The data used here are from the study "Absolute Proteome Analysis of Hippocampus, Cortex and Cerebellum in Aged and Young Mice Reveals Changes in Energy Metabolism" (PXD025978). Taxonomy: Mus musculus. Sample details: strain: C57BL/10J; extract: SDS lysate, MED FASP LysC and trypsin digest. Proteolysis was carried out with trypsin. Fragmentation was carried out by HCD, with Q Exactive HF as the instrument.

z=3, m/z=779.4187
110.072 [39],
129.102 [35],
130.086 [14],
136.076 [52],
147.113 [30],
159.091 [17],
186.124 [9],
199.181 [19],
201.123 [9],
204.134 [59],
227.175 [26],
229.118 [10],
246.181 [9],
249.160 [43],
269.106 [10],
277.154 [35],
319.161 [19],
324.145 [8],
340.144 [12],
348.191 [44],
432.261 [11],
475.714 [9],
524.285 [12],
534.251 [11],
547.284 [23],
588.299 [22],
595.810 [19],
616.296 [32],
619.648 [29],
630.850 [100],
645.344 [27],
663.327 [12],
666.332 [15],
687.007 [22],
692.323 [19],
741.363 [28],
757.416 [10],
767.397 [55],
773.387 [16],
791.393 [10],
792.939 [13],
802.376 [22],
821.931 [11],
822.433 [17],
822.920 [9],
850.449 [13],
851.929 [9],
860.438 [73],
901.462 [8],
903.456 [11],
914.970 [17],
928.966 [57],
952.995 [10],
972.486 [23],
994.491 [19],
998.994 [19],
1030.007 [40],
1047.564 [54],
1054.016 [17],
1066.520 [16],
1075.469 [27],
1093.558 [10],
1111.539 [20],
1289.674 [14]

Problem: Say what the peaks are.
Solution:
- 110.072: imm(H)
- 129.102: y1-H2O
- 130.086: y1-NH3
- 136.076: imm(Y)
- 147.113: y1
- 159.091: imm(W)
- 199.181: a2
- 227.175: b2
- 246.181: y2
- 432.261: y3
- 524.285: y8^2
- 547.284: b10^2
- 595.810: b11^2
- 645.344: b12^2
- 666.332: y17^3
- 821.931: b15^2
- 822.433: b15^2 isotope
- 903.456: b16^2
- 952.995: b17^2
- 998.994: y17^2
- 1047.564: y8
- 1093.558: b10
- 1289.674: b12

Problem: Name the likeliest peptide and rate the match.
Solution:
1. LLLHCEGRGNPVPQQYVWVK (prob. 99%)